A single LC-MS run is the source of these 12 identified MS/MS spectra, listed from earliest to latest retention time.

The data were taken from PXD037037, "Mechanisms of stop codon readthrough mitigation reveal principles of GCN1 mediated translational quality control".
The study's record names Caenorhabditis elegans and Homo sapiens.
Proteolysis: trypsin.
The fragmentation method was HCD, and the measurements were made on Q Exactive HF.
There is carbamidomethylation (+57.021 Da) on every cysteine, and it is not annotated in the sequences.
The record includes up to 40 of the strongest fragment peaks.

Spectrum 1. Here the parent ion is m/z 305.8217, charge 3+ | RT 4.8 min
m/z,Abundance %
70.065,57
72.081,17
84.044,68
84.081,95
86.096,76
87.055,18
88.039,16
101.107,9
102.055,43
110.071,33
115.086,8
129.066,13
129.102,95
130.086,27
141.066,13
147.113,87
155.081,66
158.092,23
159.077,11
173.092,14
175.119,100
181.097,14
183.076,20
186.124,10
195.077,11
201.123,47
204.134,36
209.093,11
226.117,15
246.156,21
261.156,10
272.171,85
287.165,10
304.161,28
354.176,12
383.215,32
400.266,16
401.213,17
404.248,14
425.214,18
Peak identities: P immonium (70.065), E-H2O immonium (84.044), K-NH3 immonium (84.081), D immonium (88.039), K immonium (101.107), a1 (102.055), y1-NH3 (158.092), a2 (173.092), y1 (175.119), b2-H2O (183.076), y2 (272.171), y3 (400.266)
Candidate: EAEADKPR (confidence 90%)
Precursor mass error: -2.7 ppm | Intensity explained: 41% | Backbone bonds with an ion: 3 of 7 | Stretches of unproven order: E1-D5

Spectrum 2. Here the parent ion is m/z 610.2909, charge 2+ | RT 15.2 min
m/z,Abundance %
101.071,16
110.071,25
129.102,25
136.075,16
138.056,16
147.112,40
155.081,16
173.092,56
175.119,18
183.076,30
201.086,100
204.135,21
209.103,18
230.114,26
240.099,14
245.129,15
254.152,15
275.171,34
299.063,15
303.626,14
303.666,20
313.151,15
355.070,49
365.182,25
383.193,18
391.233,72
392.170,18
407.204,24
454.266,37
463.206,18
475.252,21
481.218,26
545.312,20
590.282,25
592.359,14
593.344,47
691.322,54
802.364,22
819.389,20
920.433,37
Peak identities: Q immonium (101.071), y1-H2O (129.102), y1 (147.112), a2 (173.092), b2-H2O (183.076), b2 (201.086), y2 (204.135), int(TQ) (230.114), y3 (275.171), b4-H2O (383.193), y5 (475.252), y6 (590.282), y7 (691.322), y8-NH3 (802.364), y8 (819.389), y9 (920.433)
Candidate: EAVTQTDAEAGK (confidence 99%)
Precursor mass error: -4.6 ppm | Intensity explained: 49% | Backbone bonds with an ion: 9 of 11 | Stretches of unproven order: E1-A2, A8-E9

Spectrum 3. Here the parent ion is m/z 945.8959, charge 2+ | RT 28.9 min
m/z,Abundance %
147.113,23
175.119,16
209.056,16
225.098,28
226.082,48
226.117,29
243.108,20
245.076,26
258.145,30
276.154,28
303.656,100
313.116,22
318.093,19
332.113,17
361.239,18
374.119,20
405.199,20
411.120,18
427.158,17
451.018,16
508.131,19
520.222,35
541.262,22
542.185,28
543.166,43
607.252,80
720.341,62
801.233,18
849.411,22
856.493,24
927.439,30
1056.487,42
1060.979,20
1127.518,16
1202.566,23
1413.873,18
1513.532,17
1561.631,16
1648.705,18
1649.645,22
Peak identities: y1 (147.113), b2-H2O (225.098), b2-NH3 (226.082), int(QP) (226.117), b2 (243.108), int(DE) (245.076), y2-H2O (258.145), y2 (276.154), b3-NH3 (313.116), int(SDD) (318.093), int(DEE) (374.119), y3 (405.199), b4-H2O (427.158), y4 (520.222), int(PQLSD) (541.262), b5-H2O (542.185), b5-NH3 (543.166), y5 (607.252), y6 (720.341), y8-H2O (927.439), y9-NH3 (1056.487), y10 (1202.566), y13 (1561.631), y14 (1648.705)
Candidate: QNSDDEEQPQLSDEEK (confidence 99%)
Precursor mass error: +0.5 ppm | Intensity explained: 66% | Backbone bonds with an ion: 9 of 15 | Stretches of unproven order: Q1-N2, D4-E6, E7-Q10

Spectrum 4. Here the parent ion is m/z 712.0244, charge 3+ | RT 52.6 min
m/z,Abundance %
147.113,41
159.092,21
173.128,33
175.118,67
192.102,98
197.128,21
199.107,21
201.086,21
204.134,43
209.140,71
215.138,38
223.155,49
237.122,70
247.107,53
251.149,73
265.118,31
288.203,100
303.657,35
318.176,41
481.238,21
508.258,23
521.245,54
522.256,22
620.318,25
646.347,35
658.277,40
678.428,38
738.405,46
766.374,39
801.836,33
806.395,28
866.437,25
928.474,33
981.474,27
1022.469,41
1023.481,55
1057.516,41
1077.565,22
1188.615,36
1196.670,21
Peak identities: y1 (147.113), y2 (204.134), a2 (209.140), y3 (318.176), y4 (481.238), b4 (508.258), y7 (766.374), b8 (928.474), b9 (1057.516), y10 (1077.565)
Candidate: HVDRPPPEEPTIGDIYNGK (confidence 90%)
Precursor mass error: +1.1 ppm | Intensity explained: 23% | Backbone bonds with an ion: 8 of 18 | Stretches of unproven order: H1-R4, P5-E8, P10-I12, G13-I15

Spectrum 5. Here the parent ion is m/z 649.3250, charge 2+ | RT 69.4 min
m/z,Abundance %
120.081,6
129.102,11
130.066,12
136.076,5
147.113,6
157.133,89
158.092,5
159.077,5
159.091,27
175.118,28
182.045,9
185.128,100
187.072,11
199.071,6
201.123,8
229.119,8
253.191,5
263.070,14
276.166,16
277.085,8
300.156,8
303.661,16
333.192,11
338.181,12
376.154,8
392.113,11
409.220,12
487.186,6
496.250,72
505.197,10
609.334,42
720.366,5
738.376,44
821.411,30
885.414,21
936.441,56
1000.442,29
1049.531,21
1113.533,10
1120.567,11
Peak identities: Y immonium (136.076), a2 (157.133), y1-NH3 (158.092), int(SA) (159.077), y1 (175.118), b2 (185.128), int(IS) (201.123), int(LD) (229.119), int(DM[+15.9949]) (263.070), int(M[+15.9949]E) (277.085), int(ALD) (300.156), y2 (338.181), int(LDM[+15.9949]) (376.154), int(DM[+15.9949]E) (392.113), y3 (409.220), y4 (496.250), int(LDM[+15.9949]E) (505.197), y5 (609.334), y6-H2O (720.366), y6 (738.376), y7-CH4SO (821.411), y7 (885.414), y8-CH4SO (936.441), y8 (1000.442), y9 (1113.533), y10-CH4SO (1120.567)
Candidate: LALDM[+15.9949]EISAYR (confidence 99%)
Precursor mass error: -2.3 ppm | Intensity explained: 80% | Backbone bonds with an ion: 9 of 10 | Stretches of unproven order: L1-A2

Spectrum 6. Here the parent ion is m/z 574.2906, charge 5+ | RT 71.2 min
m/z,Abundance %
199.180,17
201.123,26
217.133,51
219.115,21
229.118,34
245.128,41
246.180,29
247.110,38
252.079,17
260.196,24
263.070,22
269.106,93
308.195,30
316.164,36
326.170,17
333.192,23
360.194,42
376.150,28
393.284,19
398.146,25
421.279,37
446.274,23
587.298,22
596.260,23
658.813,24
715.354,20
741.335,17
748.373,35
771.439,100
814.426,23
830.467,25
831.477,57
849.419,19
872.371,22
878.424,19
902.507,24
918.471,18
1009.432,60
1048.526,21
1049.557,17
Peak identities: y2 (246.180), b2 (269.106), int(PPL) (308.195), b3 (398.146), int(PPLL) (421.279), y5 (587.298), b11++ (658.813), b12++ (715.354), y8-CH4SO (814.426), b7 (872.371), y8 (878.424), b8 (1009.432), y10-CH4SO (1048.526)
Candidate: MHEQQFAHPPLLVLNSFGPHGM[+15.9949]HVK (confidence 90%)
Precursor mass error: +0.2 ppm | Intensity explained: 34% | Backbone bonds with an ion: 9 of 24 | Stretches of unproven order: M1-H2, Q4-A7, P9-L11, V13-F17, G18-H20, G21-H23, V24-K25
Another precursor seems to contribute: LDM[+15.9949]PEVLWK, 2+, precursor 573.79. Ions: b2 (229.118), y2 (333.192), b3 (376.150), y3 (446.274), y6 (771.439), y7 (918.471)

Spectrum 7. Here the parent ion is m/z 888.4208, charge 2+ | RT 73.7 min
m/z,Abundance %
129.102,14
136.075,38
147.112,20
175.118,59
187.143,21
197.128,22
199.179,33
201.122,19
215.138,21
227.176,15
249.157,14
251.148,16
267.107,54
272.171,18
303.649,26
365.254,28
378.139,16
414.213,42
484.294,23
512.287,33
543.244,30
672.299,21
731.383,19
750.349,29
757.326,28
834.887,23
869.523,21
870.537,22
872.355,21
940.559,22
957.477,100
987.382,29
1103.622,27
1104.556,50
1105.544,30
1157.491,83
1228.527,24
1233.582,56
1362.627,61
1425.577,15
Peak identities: Y immonium (136.075), y1 (175.118), int(VP) (197.128), a2 (249.157), int(LH) (251.148), int(HE) (267.107), y2 (272.171), b3 (414.213), b5 (672.299), y6 (731.383), y12++ (750.349), y8 (957.477), y9 (1104.556), y10 (1233.582), y11 (1362.627)
Candidate: YLHEEFPESWSVPR (confidence 99%)
Precursor mass error: -2.5 ppm | Intensity explained: 48% | Backbone bonds with an ion: 8 of 13 | Stretches of unproven order: Y1-L2, P7-E8, S9-V12

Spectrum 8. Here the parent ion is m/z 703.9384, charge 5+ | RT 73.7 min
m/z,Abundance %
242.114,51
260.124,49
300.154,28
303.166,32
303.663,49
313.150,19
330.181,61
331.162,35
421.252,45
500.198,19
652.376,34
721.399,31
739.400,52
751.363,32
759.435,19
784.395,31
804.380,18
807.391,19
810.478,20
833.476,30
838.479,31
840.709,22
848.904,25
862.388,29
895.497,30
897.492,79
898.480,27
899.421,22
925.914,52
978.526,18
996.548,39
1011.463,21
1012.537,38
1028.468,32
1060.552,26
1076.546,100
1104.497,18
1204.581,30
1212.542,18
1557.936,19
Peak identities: int(EGL) (300.154), y3 (421.252), int(PSEGE) (500.198), b6 (652.376), b7-H2O (721.399), b7 (739.400), y6 (784.395), y13++ (804.380), a8 (810.478), b8 (838.479), y23+++ (840.709), b9 (895.497), y7 (899.421), y16++ (925.914), b10-H2O (978.526), b10 (996.548), y8 (1028.468)
Candidate: GIREPVSVGTPSEGEGLGADGQEHKEDTFDVFR (confidence 90%)
Precursor mass error: -1.3 ppm | Intensity explained: 39% | Backbone bonds with an ion: 11 of 32 | Stretches of unproven order: G1-V6, P11-L17, G18-D20, G21-K25, T28-D30, V31-R33

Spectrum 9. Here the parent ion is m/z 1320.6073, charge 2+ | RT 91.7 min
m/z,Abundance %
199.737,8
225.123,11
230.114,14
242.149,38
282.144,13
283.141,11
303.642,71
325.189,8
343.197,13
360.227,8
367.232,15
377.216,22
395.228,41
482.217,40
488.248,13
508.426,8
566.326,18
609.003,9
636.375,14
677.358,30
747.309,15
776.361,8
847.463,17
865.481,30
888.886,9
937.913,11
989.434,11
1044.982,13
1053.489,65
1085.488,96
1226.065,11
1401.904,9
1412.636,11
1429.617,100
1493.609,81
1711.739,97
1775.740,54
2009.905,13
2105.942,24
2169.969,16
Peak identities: b2-NH3 (225.123), b2 (242.149), int(PPS) (282.144), int(PGQ) (283.141), b3-H2O (325.189), b3 (343.197), int(PPSL) (395.228), y3 (482.217), y12++ (747.309), b8-H2O (847.463), b8 (865.481), y19-CH4SO++ (1053.489), y19++ (1085.488), y12-CH4SO (1429.617), y12 (1493.609), y15-CH4SO (1711.739), y15 (1775.740), y19 (2169.969)
Candidate: LQTQPPSLPGQPPM[+15.9949]YSGTFDCFR (confidence 90%)
Precursor mass error: -5.6 ppm | Intensity explained: 68% | Backbone bonds with an ion: 6 of 22 | Stretches of unproven order: L1-Q2, P5-L8, P9-Q11, P12-D20, C21-R23

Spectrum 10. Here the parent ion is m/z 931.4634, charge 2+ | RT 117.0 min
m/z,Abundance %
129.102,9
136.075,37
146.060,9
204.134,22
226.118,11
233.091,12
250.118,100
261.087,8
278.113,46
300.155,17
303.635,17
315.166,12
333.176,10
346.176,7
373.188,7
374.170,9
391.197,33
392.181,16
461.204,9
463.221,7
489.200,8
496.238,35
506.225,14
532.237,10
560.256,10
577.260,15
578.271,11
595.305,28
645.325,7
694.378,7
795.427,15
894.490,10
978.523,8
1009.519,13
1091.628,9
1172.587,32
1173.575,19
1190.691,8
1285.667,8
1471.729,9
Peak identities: y1-H2O (129.102), Y immonium (136.075), y2 (204.134), a2 (250.118), b2-NH3 (261.087), b2 (278.113), int(LDA) (300.155), y3-H2O (315.166), y3 (333.176), b3-H2O (373.188), b3-NH3 (374.170), b3 (391.197), int(YLD) (392.181), int(YLDA) (463.221), b4-NH3 (489.200), y4 (496.238), b4 (506.225), b5 (577.260), y5 (595.305), y6 (694.378), y7 (795.427), y8 (894.490), y9 (1009.519), y10 (1172.587), y11 (1285.667), y13 (1471.729)
Candidate: NYLDAIYDVTVVYEGK (confidence 99%)
Precursor mass error: -1.2 ppm | Intensity explained: 78% | Backbone bonds with an ion: 13 of 15 | Stretches of unproven order: N1-Y2, G15-K16

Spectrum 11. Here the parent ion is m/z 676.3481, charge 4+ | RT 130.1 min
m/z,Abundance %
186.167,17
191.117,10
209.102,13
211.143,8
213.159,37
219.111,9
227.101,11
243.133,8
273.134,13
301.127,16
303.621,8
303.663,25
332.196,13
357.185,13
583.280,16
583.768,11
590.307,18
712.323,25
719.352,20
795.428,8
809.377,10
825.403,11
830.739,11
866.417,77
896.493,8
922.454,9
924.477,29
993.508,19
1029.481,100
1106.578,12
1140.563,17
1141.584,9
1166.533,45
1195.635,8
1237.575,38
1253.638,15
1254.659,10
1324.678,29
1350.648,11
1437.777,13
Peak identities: int(AF-CO) (191.117), int(AH) (209.102), int(PI) (211.143), b2 (213.159), int(AF) (219.111), int(PE) (227.101), int(LE) (243.133), int(HY-CO) (273.134), int(HY) (301.127), int(IAF) (332.196), int(EAR) (357.185), y9++ (583.768), y5 (590.307), y6 (719.352), b7 (795.428), y21+++ (830.739), y7 (866.417), b8 (924.477), y8 (1029.481), y9 (1166.533), y10 (1237.575), y11 (1350.648)
Candidate: VLEARPEEPIAFLAHYFENMGLR (confidence 90%)
Precursor mass error: -2.0 ppm | Intensity explained: 67% | Backbone bonds with an ion: 10 of 22 | Stretches of unproven order: V1-L2, E3-E7, P9-F12, N19-R23

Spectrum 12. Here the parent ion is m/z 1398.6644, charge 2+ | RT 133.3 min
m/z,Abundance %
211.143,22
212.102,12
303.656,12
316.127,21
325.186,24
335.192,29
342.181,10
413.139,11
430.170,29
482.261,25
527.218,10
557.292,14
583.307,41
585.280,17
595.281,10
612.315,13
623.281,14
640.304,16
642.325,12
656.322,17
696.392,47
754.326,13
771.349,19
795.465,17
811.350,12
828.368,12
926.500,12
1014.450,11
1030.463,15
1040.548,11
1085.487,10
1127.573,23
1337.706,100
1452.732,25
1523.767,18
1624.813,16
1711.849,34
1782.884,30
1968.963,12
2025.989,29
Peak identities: int(PL) (211.143), int(NP) (212.102), b2 (316.127), int(NPL) (325.186), y3 (335.192), int(PLM) (342.181), b3-NH3 (413.139), b3 (430.170), y4 (482.261), b4 (527.218), y5 (583.307), int(PLMGW) (585.280), a5 (612.315), b5-NH3 (623.281), b5 (640.304), int(PLSNMV) (642.325), int(PLMGWA) (656.322), y6 (696.392), b6-NH3 (754.326), b6 (771.349), y7 (795.465), b7-NH3 (811.350), b7 (828.368), y8 (926.500), b8 (1014.450), y9 (1040.548), b9 (1085.487), y10 (1127.573), y12 (1337.706), y13 (1452.732), y14 (1523.767), y15 (1624.813), y16 (1711.849), y17 (1782.884), y18 (1968.963), y19 (2025.989)
Candidate: WENPLMGWASTADPLSNMVLTFSTK (confidence 99%)
Precursor mass error: -5.6 ppm | Intensity explained: 94% | Backbone bonds with an ion: 20 of 24 | Stretches of unproven order: W1-E2, P14-L15, S23-K25